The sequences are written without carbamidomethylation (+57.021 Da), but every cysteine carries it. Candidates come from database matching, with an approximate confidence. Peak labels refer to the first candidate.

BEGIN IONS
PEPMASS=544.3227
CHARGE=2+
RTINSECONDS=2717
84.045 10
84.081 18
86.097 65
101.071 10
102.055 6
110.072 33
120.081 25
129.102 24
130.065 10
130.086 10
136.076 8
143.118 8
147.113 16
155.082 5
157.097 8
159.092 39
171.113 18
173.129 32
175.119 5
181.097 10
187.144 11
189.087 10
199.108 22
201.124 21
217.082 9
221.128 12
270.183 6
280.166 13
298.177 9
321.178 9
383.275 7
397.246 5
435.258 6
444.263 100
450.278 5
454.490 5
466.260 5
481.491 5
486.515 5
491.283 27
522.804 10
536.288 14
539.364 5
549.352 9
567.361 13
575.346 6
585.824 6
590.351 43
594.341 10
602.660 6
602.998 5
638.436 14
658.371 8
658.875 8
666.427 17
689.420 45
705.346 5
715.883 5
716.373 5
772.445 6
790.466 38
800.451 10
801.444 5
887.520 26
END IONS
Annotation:
- 84.08: imm K-NH3
- 86.10: imm L/I
- 129.10: y1-H2O
- 130.09: y1-NH3
- 143.12: int GL-CO
- 147.11: y1
- 157.10: int VG
- 171.11: int GL
- 173.13: a2
- 181.10: int PT-H2O
- 199.11: int PT
- 201.12: b2
- 270.18: a3
- 280.17: b3-H2O
- 298.18: b3
- 321.18: y3
- 397.25: int PTVV
- 435.26: y9-H2O++
- 444.26: y9++
- 491.28: y5
- 590.35: y6
- 689.42: y7
- 790.47: y8
- 887.52: y9
Assignment: LSPTVVGLSSK
Confidence: confident
Modified residues: none
Monoisotopic mass: 1086.6285 Da
Error: +2.2 ppm
Matched intensity: 59%
Observed mass: 1086.631 Da
Residues whose order the peaks leave open: L1-S2, G7-L8

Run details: Sampled organism(s): Homo sapiens. Sample conditions: strain: U2OS; treatment: untreated; time: 0 h; extract: His10-SUMO-2 conjugate purification (denaturing). Proteolysis was carried out with trypsin. Precursor fragmentation: HCD.